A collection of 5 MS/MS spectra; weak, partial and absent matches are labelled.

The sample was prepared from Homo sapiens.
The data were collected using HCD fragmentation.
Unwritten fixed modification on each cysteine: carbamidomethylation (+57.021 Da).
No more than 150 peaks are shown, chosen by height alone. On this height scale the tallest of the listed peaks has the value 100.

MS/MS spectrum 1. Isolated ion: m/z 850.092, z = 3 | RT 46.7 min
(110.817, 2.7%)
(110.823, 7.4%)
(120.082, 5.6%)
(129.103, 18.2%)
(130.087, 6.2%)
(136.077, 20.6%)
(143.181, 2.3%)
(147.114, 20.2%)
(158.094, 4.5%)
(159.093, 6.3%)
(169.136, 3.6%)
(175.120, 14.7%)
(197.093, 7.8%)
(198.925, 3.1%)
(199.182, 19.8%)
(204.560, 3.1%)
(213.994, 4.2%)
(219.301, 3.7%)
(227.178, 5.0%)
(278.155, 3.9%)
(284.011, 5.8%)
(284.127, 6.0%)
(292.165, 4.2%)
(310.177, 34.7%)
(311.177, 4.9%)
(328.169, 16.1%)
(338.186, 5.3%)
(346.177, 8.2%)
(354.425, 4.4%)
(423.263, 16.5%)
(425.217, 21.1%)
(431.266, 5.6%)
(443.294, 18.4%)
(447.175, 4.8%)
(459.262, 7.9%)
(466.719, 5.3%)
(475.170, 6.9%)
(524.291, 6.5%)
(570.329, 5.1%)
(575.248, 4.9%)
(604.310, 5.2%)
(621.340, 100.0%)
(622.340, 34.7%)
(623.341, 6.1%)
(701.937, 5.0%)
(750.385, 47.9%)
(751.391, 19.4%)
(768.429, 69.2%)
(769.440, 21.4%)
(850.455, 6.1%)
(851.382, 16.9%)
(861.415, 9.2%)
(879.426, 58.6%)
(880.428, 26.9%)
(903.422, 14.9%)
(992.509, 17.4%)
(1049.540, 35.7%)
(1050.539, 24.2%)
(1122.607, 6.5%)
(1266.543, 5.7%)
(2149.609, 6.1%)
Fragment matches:
y1 +R: 175.120
y2 +Y: 338.186
y3 +S: 425.217
y4 +V: 524.291
y5 +P: 621.340
y5++: 311.177
y6 +E: 750.385
y7 +E: 879.426
y8 +L: 992.509
y9 +G: 1049.540
y1-NH3: 158.094
y5-NH3: 604.310
y7-H2O: 861.415
Imm-Y: 136.077
y5 13C: 622.340
y5 13C2: 623.341
y6 13C: 751.391
y7 13C: 880.428
y9 13C: 1050.539
Peptide matches:
1. [Acetyl]-PVINKGCLRATSCGLEEPVSYR: very likely, 90%
Bond coverage: 9 of 21 | Neutral mass: 2547.254 Da

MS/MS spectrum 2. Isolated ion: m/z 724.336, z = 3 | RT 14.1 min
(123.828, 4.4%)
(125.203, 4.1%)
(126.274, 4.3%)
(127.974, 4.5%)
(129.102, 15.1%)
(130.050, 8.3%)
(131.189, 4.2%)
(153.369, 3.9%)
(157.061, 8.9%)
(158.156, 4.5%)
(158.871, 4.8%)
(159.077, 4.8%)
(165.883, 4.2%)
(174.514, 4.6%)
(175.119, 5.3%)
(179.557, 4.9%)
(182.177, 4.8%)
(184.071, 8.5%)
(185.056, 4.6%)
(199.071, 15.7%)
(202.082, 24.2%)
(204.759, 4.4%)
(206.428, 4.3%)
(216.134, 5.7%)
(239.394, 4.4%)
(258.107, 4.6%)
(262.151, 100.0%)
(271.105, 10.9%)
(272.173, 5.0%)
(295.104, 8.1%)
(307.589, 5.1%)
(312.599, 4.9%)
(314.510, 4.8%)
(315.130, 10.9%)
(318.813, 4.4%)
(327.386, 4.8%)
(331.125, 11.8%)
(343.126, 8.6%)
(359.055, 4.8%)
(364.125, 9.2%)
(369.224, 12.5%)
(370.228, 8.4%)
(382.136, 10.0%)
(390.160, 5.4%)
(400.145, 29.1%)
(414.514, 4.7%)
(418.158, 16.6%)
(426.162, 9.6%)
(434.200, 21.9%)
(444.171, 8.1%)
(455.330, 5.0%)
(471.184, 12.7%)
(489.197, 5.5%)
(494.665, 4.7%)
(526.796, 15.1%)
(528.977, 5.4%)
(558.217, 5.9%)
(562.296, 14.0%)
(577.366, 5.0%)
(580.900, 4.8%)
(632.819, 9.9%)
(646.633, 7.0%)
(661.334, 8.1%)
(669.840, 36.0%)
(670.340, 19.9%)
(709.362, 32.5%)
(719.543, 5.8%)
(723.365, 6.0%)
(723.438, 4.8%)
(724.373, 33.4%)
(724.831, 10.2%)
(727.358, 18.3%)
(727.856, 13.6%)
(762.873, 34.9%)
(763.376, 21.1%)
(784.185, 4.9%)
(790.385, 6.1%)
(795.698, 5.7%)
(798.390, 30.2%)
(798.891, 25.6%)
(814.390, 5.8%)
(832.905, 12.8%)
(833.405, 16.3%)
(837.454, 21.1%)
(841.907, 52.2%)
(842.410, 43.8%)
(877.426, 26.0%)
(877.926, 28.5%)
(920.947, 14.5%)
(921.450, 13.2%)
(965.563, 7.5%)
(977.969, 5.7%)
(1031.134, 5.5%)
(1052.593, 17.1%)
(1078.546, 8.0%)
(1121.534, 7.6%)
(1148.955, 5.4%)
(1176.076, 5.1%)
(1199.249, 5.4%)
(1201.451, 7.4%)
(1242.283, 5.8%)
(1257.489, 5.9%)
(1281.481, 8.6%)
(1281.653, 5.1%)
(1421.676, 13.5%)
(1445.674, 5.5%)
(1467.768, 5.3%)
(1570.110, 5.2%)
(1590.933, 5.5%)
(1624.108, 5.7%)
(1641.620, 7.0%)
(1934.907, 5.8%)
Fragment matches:
y1 +R: 175.119
y2 +S: 262.151
y4 +GD: 434.200
y5 +K: 562.296
y6 +F: 709.362
y7 +K: 837.454
y9 +SK: 1052.593
y9++: 526.796
y11 +ND: 1281.653
y12++ +G: 669.840
y11-NH3++: 632.819
y12-NH3++: 661.334
y16-NH3++: 832.905
y12++ 13C: 670.340
y16-NH3++ 13C: 833.405
Peptide matches:
1. [Carbamyl]-SSNSASAANGNDSKKFKGDSR: very likely, 90%
Bond coverage: 9 of 20 | Neutral mass: 2169.986 Da

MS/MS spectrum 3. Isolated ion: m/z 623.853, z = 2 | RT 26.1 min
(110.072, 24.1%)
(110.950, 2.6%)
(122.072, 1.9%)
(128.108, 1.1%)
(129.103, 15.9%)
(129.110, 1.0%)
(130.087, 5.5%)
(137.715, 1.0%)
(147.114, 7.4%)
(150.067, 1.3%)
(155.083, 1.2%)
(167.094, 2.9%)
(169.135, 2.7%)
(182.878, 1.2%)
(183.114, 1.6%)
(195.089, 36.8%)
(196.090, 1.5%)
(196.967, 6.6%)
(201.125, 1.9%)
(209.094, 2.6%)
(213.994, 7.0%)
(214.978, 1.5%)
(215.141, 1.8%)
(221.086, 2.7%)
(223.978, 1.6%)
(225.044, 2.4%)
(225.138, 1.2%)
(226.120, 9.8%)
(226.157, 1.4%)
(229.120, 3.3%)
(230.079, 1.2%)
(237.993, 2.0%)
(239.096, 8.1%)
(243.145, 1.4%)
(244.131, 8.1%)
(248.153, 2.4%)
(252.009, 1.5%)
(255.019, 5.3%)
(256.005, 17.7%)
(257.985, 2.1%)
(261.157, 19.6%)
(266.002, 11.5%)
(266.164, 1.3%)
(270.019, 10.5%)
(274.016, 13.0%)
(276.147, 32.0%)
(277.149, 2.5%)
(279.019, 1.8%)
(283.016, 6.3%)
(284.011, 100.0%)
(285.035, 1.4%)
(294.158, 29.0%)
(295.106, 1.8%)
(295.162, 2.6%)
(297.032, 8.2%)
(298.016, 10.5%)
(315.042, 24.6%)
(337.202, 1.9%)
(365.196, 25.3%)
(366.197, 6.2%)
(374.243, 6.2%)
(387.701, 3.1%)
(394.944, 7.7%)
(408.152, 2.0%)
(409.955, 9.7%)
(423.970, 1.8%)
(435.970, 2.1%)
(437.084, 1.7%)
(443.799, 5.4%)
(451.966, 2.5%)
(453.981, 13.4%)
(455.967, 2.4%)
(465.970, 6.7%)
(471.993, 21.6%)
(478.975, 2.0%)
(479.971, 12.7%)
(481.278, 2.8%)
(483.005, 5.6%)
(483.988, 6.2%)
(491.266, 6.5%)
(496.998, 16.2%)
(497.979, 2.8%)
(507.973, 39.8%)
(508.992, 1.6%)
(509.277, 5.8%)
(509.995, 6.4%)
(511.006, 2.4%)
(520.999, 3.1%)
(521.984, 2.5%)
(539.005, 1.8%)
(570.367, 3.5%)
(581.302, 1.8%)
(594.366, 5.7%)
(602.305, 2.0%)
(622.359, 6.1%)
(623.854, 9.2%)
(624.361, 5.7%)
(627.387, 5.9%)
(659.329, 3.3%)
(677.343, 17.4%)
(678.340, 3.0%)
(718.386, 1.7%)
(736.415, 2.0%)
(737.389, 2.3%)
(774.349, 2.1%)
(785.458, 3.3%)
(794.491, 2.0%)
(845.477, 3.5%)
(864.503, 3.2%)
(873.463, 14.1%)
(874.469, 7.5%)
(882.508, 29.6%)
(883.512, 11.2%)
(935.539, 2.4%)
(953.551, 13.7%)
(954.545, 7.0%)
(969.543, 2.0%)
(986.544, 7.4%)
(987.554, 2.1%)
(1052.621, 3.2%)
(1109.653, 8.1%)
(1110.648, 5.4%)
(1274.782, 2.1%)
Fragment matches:
y1 +K: 147.114
y2 +N: 261.157
y3 +I: 374.243
y5 +PV: 570.367
y6 +G: 627.387
y8 +GT: 785.458
y9 +P: 882.508
y10 +A: 953.551
y11 +V: 1052.621
b2 +HG: 195.089
b3 +V: 294.158
b4 +A: 365.196
b8: 677.343
b9++ +P: 387.701
b10 +V: 873.463
b11 +I: 986.544
y1-H2O: 129.103
y1-NH3: 130.087
y2-H2O: 243.145
y2-NH3: 244.131
y9-H2O: 864.503
y10-H2O: 935.539
b3-H2O: 276.147
b7-H2O: 602.305
b8-H2O: 659.329
a2: 167.094
a3: 266.164
a4: 337.202
prec++: 623.854
int APG: 226.120
int PGTGPV: 509.277
Imm-H: 110.072
b2 13C: 196.090
b3-H2O 13C: 277.149
b3 13C: 295.162
b4 13C: 366.197
prec++ 13C: 624.361
b10 13C: 874.469
y9 13C: 883.512
b11 13C: 987.554
Peptide matches:
1. HGVAPGTGPVINK: near certain, 99%
Bond coverage: 10 of 12 | Neutral mass: 1245.691 Da

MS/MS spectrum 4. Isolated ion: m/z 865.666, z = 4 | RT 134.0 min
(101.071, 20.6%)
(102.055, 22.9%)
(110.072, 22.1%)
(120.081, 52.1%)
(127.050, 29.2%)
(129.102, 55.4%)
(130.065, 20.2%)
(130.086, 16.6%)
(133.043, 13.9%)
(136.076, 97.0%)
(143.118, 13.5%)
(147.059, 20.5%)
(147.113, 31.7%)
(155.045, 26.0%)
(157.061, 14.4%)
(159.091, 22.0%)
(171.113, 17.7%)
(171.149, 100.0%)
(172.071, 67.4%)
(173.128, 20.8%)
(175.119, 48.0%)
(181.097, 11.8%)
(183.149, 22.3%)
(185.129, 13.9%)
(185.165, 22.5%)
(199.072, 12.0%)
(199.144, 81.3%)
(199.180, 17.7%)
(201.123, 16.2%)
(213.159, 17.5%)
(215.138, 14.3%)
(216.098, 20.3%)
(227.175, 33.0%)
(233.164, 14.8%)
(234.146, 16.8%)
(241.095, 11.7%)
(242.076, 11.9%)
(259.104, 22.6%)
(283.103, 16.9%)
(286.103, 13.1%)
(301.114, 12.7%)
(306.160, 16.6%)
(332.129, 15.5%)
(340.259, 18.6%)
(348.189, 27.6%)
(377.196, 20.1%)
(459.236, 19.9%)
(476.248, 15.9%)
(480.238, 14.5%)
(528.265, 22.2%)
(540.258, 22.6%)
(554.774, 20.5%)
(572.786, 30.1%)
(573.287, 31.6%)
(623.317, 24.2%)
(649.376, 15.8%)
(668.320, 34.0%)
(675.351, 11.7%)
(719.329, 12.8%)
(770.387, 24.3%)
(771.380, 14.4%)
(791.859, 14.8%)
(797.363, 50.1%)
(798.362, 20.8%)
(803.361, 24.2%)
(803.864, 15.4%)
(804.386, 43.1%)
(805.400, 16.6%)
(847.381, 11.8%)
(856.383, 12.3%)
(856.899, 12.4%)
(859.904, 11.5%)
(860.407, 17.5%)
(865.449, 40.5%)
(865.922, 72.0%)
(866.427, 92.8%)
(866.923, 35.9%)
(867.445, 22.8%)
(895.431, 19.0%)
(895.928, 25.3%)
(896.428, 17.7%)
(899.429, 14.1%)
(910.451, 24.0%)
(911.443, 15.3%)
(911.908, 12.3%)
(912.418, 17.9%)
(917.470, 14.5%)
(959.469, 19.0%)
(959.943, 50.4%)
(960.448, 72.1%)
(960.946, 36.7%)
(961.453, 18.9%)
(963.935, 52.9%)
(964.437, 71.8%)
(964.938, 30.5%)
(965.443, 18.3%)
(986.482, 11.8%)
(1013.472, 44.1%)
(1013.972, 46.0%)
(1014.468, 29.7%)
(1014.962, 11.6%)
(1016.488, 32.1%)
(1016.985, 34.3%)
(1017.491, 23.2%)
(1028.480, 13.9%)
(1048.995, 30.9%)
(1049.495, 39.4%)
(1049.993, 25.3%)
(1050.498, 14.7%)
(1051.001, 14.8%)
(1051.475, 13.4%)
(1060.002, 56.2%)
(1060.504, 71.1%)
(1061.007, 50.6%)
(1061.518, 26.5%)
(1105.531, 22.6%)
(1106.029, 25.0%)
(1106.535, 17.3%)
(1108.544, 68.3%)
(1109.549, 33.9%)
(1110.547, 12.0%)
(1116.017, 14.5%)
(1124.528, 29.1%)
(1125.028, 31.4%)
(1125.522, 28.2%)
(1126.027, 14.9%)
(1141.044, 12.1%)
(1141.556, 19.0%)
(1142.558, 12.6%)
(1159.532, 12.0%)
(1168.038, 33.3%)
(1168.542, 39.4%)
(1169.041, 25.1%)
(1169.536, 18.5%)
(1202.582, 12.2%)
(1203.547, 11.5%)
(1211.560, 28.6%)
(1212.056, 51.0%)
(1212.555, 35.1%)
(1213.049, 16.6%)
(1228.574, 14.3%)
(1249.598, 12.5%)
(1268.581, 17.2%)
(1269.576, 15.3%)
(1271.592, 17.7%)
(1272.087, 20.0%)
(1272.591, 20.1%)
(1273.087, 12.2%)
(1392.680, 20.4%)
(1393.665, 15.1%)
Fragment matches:
y1 +K: 147.113
y2 +S: 234.146
y3 +N: 348.189
y4 +Q: 476.248
y5 +F: 623.317
y6 +F: 770.387
y7 +E: 899.429
y8 +E: 1028.480
y12++: 803.361
y13++ +I: 859.904
y14++ +A: 895.431
y15++ +E: 959.943
y16++ +I: 1016.488
y17++ +S: 1060.002
y18++ +E: 1124.528
y19++ +S: 1168.038
y20++ +S: 1211.560
y21++ +N: 1268.581
y25+++: 960.448
y1-H2O: 129.102
y1-NH3: 130.086
y18-NH3++: 1116.017
y19-NH3++: 1159.532
int GNS-H2O: 241.095
int GNS: 259.104
Imm-Q: 101.071
Imm-E: 102.055
Imm-F: 120.081
Imm-Y: 136.076
y12++ 13C: 803.864
y13++ 13C: 860.407
y14++ 13C: 895.928
y14++ 13C2: 896.428
y16++ 13C: 1016.985
y16++ 13C2: 1017.491
y17++ 13C: 1060.504
y17++ 13C2: 1061.007
y17++ 13C3: 1061.518
y18++ 13C: 1125.028
y18++ 13C2: 1125.522
y18++ 13C3: 1126.027
y19++ 13C: 1168.542
y19++ 13C2: 1169.041
y19++ 13C3: 1169.536
y20++ 13C: 1212.056
y20++ 13C2: 1212.555
y20++ 13C3: 1213.049
Peptide matches:
1. YFAVVTGKGNSSESIEAIREYEEEFFQNSK selected as M+1: very likely, 85%
2. YFAVVTGKGN[Deamidated]SSESIEAIREYEEEFFQNSK: long shot, 5%
Bond coverage: 19 of 29 | Neutral mass: 3458.635 Da (M+1 peak)

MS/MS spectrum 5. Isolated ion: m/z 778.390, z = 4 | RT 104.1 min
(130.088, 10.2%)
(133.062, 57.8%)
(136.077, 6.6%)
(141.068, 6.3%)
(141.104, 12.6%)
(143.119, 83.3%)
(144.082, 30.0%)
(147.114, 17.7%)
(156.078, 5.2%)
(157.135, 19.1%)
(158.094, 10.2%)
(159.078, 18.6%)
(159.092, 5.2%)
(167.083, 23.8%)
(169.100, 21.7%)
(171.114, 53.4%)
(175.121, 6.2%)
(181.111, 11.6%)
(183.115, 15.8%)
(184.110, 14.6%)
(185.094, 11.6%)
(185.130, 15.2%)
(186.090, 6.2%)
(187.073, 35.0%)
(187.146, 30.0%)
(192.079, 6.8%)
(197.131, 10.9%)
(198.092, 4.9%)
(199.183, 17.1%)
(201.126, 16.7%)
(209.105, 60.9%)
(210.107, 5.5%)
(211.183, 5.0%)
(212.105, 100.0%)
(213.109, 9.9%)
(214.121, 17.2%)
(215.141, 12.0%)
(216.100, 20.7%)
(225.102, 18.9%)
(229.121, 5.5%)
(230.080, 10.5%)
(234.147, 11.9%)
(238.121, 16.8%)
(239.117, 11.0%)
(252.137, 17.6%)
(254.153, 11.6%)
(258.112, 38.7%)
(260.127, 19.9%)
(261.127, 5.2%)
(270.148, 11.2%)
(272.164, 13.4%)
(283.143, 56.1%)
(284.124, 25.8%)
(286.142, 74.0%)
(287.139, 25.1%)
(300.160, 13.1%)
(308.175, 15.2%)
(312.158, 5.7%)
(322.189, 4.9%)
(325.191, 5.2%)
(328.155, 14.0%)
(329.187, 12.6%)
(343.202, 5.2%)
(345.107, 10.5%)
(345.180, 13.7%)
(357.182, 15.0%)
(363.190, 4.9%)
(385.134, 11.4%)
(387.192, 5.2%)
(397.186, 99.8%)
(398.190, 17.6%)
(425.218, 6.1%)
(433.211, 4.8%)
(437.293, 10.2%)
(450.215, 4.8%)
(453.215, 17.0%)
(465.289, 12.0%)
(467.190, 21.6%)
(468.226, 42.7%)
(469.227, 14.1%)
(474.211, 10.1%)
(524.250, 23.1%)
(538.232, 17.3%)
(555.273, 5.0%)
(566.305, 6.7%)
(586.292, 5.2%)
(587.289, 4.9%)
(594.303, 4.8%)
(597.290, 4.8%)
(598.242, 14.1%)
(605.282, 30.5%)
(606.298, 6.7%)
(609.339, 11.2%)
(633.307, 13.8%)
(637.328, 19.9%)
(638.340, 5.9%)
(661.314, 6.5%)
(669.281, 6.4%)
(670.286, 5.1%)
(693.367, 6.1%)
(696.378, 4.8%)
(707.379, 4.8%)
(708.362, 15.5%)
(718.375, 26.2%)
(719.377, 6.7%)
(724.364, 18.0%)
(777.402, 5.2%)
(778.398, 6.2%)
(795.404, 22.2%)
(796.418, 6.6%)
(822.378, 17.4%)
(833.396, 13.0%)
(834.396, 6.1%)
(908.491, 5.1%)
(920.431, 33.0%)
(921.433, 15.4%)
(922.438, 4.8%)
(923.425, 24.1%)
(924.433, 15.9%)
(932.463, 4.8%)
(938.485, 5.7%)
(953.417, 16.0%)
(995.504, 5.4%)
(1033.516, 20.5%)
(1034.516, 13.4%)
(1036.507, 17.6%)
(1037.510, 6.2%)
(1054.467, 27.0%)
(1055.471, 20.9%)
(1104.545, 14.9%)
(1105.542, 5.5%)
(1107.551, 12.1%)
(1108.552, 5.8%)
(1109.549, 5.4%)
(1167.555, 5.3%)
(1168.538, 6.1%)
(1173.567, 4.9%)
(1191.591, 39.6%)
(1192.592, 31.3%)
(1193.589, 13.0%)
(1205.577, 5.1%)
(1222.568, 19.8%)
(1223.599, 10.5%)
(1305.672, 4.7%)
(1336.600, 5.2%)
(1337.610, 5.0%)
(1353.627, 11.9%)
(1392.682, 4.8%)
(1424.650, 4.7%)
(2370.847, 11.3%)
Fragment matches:
b2 +VA: 171.114
b3 +D: 286.142
b4 +A: 357.182
b11-NH3++: 524.250
a2: 143.119
prec++++: 778.398
Peptide matches:
1. VADALTN[Deamidated]AVAHVDDMPNALSALSDLHAHKL: long shot, 30%
2. VADALTNAVAHVDDMPN[Deamidated]ALSALSDLHAHKL: long shot, 15%
3. VADALTNAVAHVDDMPNALSALSDLHAHKL selected as M+1: long shot, 10%
4. another sequence or form: toss-up, 45%
Neutral mass: 3109.531 Da